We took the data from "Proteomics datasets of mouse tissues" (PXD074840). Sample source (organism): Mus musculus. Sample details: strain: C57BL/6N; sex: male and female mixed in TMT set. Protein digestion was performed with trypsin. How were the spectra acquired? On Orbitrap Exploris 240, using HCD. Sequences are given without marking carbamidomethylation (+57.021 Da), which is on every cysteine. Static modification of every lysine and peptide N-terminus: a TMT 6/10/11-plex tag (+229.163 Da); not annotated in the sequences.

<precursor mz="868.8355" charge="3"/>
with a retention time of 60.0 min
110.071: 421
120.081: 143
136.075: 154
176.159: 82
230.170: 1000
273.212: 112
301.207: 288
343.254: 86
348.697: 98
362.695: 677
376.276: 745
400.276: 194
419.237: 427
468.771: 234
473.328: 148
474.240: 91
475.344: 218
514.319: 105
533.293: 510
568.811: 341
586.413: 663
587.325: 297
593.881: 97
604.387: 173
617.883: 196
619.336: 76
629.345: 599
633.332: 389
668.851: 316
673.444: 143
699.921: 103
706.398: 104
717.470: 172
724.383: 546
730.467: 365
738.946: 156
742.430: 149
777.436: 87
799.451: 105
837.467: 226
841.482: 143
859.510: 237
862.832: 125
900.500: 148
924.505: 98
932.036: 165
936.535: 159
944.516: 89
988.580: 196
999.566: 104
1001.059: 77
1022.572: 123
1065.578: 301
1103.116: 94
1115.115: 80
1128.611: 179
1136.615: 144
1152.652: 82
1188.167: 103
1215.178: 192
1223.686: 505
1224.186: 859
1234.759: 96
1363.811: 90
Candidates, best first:
1. AVNDLGTVEIECKLEVK - 99%
PTMs: only the fixed ones
Calculated mass: 2603.4813 Da
Cleavages seen: 15 of 16
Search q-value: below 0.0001
Source protein: Myosin-binding protein C, slow-type (Mybpc1, A0A571BEN1)
Position in protein: 1090-1106
Organism: Mus musculus
What each peak is: {"y1": 376.276, "y2": 475.344, "y3": 604.387, "y4": 717.470, "y6": 1234.759, "y6^2+": 617.883, "y7": 1363.811, "y8^2+": 738.946, "y12^2+": 932.036, "y13^2+": 988.580, "y15^2+": 1103.116, "y16^2+": 1152.652, "b1": 301.207, "b2": 400.276, "b3": 514.319, "b4": 629.345, "b5": 742.430, "b6": 799.451, "b7": 900.500, "b8": 999.566, "b9": 1128.611, "b13^2+": 944.516, "b14^2+": 1001.059, "b15^2+": 1065.578, "b16^2+": 1115.115, "b10-H2O": 1223.686, "a1": 273.212, "p-H2O^3+": 862.832, "cleaved tag": 230.170}